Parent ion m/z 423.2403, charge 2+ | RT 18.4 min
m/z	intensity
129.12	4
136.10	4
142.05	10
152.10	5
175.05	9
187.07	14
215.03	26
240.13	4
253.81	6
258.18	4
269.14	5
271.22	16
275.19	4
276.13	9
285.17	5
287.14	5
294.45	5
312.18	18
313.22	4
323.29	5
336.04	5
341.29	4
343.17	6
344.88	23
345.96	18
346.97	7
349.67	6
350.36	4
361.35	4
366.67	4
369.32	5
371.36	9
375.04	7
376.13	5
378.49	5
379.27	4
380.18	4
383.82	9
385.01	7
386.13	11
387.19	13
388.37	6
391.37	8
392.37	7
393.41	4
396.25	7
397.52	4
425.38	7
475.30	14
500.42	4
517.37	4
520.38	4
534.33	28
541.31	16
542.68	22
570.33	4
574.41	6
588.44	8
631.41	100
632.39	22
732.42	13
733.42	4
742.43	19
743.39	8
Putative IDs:
1. LTGVEAQK	confident, 99%
Modifications: none
Formula: C36H64N10O13
Calculated monoisotopic mass: 844.4654 Da
Mass error: +0.7 ppm
Matched intensity: 35%
Cleavages seen: 6 of 7
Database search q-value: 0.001
Protein's organism: Trypanosoma cruzi
Neutral mass: 844.466 Da
Order not fixed by the main ion series: Q7-K8
Peak labels: 631.41 [y6], 215.03 [b2], 632.39 [y6 isotope], 187.07 [a2], 475.30 [y4], 732.42 [y7], 371.36 [b4], 574.41 [y5], 275.19 [y2], 733.42 [y7 isotope], 129.12 [y1-H2O], 258.18 [y2-NH3], 500.42 [b5]

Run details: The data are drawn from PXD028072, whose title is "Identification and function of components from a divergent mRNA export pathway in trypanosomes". Source species: Trypanosoma cruzi Dm28c. Conditions of this sample: strain: Dm28c; treatment: pull-down bait TceIF4AIII. Protease: trypsin. MS/MS acquired on LTQ Orbitrap XL ETD. Expect fragment mass errors of up to 0.5 m/z.